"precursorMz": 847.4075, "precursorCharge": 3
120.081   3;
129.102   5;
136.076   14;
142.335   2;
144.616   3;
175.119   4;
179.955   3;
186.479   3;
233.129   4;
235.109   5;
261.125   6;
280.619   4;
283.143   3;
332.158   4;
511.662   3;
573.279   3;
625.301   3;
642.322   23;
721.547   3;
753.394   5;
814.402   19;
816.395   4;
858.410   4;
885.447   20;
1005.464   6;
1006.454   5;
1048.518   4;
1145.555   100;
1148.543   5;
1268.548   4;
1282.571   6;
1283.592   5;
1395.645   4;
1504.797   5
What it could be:
  KDPEGPYAFYNIPYATAPTGPDR | fairly high, 90%
Modifications: none
Molecular formula: C117H166N28O36
Monoisotopic mass: 2539.2020 Da
Explained intensity: 79%
Cleavages seen: 9 of 22
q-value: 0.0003
Taxon: Trichoplusia ni
Order not shown by the fragments: K1-A8, Y10-N11, T16-A17, P18-D22
Matched peaks: {"175.119": "y1", "642.322": "y6", "814.402": "y8", "885.447": "y9", "1048.518": "y10", "1145.555": "y11", "573.279": "y11^2+", "858.410": "b8", "1005.464": "b9", "1282.571": "b11", "1395.645": "b12", "625.301": "y6-NH3", "233.129": "PY-CO internal", "235.109": "YA internal", "261.125": "PY internal", "332.158": "PYA internal", "120.081": "immonium F", "136.076": "immonium Y"}

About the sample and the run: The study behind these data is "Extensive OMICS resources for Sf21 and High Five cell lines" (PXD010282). Species in the dataset: Spodoptera frugiperda and Trichoplusia ni. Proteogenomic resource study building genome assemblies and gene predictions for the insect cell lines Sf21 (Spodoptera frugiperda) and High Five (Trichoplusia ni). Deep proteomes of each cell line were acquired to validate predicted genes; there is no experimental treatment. Sample details: strain: High Five; material: cells; extract: tryptic peptides, high pH reversed-phase prefractionated; method: MaxQuant Andromeda peak list, HCD FTMS. Cleaved with trypsin. The software merged each recognised isotope cluster into one peak at charge 1.